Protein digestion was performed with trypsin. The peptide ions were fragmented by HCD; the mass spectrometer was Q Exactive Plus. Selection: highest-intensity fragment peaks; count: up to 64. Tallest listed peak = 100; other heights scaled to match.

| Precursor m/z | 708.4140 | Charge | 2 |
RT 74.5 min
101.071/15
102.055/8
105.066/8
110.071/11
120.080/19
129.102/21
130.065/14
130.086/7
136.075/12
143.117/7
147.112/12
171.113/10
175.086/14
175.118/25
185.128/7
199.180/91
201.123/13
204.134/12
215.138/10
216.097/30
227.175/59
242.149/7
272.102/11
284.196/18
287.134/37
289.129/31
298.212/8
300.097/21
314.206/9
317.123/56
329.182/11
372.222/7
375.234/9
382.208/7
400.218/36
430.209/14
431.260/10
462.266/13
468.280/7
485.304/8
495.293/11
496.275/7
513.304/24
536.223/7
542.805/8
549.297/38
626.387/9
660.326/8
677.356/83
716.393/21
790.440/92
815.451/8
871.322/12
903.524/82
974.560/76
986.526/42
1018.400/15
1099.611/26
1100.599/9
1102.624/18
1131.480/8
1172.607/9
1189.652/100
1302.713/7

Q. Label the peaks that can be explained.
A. 175.118 -> y1 +R; 375.234 -> y3 +SL; 462.266 -> y4 +S; 549.297 -> y5 +S; 677.356 -> y6 +Q; 790.440 -> y7 +I; 903.524 -> y8 +L; 974.560 -> y9 +A; 1102.624 -> y10 +Q; 1189.652 -> y11 +S; 227.175 -> b2 +IL; 314.206 -> b3 +S; 513.304 -> b5 +QA; 626.387 -> b6 +L; 660.326 -> y6-17; 542.805 -> y10-18(2+); 495.293 -> b5-18; 496.275 -> b5-17; 199.180 -> a2; 485.304 -> a5; 185.128 -> int AL; 201.123 -> int LS; 216.097 -> int SQ; 242.149 -> int IQ; 287.134 -> int SQA; 298.212 -> int ALI; 329.182 -> int LSQ; 400.218 -> int LSQA; 101.071 -> Q immonium

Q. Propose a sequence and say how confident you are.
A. ILSQALIQSSSLR (0.99)

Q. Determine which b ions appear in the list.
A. b2, b3, b5 and b6.